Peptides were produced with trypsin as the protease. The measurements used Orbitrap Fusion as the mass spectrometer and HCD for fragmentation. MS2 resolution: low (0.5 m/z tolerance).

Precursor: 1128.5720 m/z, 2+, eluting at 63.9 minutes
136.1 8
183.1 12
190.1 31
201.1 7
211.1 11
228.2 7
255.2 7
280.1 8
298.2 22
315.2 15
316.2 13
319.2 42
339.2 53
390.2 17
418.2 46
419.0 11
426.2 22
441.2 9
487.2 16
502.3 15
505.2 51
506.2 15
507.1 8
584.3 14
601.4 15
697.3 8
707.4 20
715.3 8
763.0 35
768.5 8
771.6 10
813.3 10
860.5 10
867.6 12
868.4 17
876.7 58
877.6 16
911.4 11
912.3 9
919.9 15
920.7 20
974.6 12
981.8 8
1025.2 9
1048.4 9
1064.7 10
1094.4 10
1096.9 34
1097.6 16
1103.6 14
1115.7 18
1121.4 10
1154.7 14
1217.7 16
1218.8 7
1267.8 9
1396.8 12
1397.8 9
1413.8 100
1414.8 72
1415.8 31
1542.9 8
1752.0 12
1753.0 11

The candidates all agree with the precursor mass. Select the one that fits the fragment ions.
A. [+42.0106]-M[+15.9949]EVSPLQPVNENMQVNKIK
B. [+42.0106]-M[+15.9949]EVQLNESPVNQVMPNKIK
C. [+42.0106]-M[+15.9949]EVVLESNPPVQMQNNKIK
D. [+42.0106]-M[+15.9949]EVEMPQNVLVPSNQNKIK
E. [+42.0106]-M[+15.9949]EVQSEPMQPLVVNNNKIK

Select A ([+42.0106]-M[+15.9949]EVSPLQPVNENMQVNKIK).

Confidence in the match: 99%
Peak identities:
502.3 → y4
601.4 → y5
860.5 → y7
974.6 → y8
1103.6 → y9
1217.7 → y10
1413.8 → y12
707.4 → y12²⁺
771.6 → y13²⁺
1752.0 → y15
876.7 → y15²⁺
190.1 → b1
319.2 → b2
418.2 → b3
505.2 → b4
715.3 → b6
867.6 → y15-H2O²⁺
1025.2 → y18-H2O²⁺
487.2 → b4-H2O
584.3 → b5-H2O
697.3 → b6-H2O
390.2 → a3
1396.8 → y12-NH3 or b12
419.0 → b3 13C
506.2 → b4 13C
1218.8 → y10 13C
1414.8 → y12 13C
1753.0 → y15 13C